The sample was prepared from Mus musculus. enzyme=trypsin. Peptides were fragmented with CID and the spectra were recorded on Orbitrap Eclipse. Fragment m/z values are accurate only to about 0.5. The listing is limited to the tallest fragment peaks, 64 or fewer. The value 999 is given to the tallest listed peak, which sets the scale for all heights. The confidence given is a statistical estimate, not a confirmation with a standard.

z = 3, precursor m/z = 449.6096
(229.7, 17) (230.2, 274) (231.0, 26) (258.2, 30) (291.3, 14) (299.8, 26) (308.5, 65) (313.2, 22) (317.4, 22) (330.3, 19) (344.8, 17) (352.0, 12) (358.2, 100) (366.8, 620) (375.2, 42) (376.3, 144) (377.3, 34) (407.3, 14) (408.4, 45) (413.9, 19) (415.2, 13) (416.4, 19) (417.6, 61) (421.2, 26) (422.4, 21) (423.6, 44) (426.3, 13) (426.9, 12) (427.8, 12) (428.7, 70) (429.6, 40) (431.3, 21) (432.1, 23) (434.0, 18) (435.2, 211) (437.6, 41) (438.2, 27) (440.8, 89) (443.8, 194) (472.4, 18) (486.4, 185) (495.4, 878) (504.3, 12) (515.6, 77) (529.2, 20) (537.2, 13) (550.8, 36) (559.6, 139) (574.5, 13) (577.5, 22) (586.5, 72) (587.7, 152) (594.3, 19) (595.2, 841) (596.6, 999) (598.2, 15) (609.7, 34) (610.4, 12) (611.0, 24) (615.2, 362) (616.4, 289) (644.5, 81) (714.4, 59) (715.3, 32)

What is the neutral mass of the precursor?
Computed: 1345.807 Da. Method: (m/z − 1.00728) × 3.

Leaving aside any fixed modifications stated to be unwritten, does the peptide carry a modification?
Yes, list a TMT 6/10/11-plex tag on the N-terminus and a TMT 6/10/11-plex tag on K7.

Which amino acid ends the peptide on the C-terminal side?
K, lysine.

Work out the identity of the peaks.
y6++: 495.4
y4++: 366.8
b3: 615.2
precursor-H2O+++: 443.8
y1: 376.3
b4: 714.4
b5++: 408.4
y1 isotope: 377.3
b4 isotope: 715.3
y5++: 431.3

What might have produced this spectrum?
[TMT6plex]-QQEVTRK[TMT6plex] (prob. 0.99)

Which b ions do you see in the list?
b3, b4 and b5.

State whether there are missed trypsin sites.
1, after R6.

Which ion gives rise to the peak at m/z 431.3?
The signal at m/z 431.3 corresponds to y5++, namely the last 5 residues (EVTRK), charge 2+.

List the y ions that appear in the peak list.
y1, y4, y5 and y6.